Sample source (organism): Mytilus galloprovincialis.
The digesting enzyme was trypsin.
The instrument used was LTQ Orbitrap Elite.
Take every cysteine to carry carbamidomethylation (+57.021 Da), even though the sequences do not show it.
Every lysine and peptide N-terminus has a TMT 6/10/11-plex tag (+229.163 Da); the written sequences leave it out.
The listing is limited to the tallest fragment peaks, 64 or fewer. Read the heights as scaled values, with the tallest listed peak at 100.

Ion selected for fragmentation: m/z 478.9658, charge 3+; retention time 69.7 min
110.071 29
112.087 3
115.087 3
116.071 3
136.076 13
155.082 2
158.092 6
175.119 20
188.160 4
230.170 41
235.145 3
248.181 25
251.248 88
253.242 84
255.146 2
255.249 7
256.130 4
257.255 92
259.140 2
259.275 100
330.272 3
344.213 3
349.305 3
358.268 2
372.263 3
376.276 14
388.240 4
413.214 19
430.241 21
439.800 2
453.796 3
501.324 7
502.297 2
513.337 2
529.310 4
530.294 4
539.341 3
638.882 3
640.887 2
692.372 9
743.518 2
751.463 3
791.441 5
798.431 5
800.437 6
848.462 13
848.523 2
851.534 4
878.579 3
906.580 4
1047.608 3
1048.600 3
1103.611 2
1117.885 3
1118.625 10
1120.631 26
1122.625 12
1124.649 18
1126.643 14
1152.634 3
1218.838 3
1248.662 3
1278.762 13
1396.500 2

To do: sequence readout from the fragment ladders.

The precursor is at m/z 478.9658, its charge is 3+, and its neutral mass is 1433.876 Da.

y ladder from the C-terminus, baseline water + proton = 19.018:
y1 175.119: +156.101 = R
y ion 430.241: +255.122 = an unassigned stretch
y ion 529.310: +99.069 = V
y ion 692.372: +163.062 = Y
y ion 791.441: +99.069 = V
y ion 848.462: +57.021 = G
Between the last y ion and the whole peptide (MH+): 586.42 = K(+229.16) with the terminal +229.16

For the b series, read from the N-terminus and start from a proton (1.007):
b ion 743.518: +742.511 = maybe K(+229.16) + R, after taking off the terminal +229.16; order not shown
b ion 906.580: +163.062 = Y

Result: KGVYV{255.122}R, incomplete where a mass is shown.

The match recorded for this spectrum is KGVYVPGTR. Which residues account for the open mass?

255.122: PGT, 255.122 by calculation
Calculated mass 1433.876 Da; observed 1433.876 Da.

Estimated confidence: 0.99
Ion assignments: 112.087 -> immonium R-NH3, 136.076 -> immonium Y, 158.092 -> y1-NH3, 175.119 -> y1, 230.170 -> whole tag, 259.140 -> y2-NH3, 372.263 -> b3²⁺, 413.214 -> y4-NH3, 430.241 -> y4, 453.796 -> b4²⁺, 529.310 -> y5, 692.372 -> y6, 743.518 -> b3, 791.441 -> y7, 848.462 -> y8, 906.580 -> b4